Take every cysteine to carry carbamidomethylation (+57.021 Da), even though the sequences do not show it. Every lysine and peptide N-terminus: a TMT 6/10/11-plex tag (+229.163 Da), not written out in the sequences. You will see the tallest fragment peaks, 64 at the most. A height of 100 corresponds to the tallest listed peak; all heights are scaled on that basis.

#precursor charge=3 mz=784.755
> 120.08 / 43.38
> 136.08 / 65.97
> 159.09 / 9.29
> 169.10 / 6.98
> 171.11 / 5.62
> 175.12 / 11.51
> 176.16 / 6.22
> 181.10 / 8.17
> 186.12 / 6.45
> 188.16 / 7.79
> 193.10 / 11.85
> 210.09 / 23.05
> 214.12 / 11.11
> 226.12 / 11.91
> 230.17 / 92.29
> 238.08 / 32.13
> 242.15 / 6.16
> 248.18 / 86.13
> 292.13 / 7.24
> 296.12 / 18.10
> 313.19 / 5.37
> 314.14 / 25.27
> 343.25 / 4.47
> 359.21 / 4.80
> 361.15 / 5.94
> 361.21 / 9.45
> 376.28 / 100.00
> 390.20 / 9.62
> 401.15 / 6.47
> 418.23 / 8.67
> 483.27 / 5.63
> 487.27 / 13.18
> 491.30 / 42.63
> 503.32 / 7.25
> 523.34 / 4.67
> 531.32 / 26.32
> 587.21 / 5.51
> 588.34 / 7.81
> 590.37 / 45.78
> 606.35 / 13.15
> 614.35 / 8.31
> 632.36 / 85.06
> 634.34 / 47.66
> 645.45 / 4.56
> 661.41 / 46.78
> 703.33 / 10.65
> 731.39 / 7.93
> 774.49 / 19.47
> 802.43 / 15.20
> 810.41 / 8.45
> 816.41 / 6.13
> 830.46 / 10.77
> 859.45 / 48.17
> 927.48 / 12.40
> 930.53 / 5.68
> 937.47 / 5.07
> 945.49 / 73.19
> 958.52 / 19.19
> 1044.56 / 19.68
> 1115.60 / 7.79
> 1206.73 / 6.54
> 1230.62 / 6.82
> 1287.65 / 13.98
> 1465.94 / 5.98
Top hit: MGLTPTDVADGYQLAVDK
Match confidence: 99%
Chemical formula: C98[13C]8H172N22[15N]2O33S
Monoisotopic mass: 2351.2448 Da
Explained intensity: 58%
Residues the ladder does not order: P5-T6, Y12-Q13
Peaks accounted for: imm. Y 136.08 | internal GL 171.11 | tag ion 230.17 | internal QL 242.15 | internal YQ 292.13 | internal PTD-H2O 296.12 | internal QLA 313.19 | internal PTD 314.14 | b1 361.21 | y1 376.28 | b2 418.23 | y2 491.30 | a3 503.32 | b3 531.32 | y3 590.37 | b4-H2O 614.35 | b4 632.36 | y4 661.41 | y5 774.49 | b6 830.46 | b7-H2O 927.48 | b7 945.49 | b8 1044.56 | b9 1115.60 | b10 1230.62 | b11 1287.65

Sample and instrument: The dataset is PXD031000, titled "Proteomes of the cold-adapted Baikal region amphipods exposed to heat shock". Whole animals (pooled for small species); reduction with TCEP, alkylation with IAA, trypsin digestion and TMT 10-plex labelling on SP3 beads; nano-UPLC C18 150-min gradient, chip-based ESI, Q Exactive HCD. Sample conditions: organism: Eulimnogammarus cyaneus; material: whole body; mixed conditions: heat shock (24.6 °C, 24 h), control 6 °C before and after exposition, pooled reference. Proteins were subjected to digestion with trypsin. The instrument in this experiment was Q Exactive. The software merged each recognised isotope cluster into one peak at charge 1.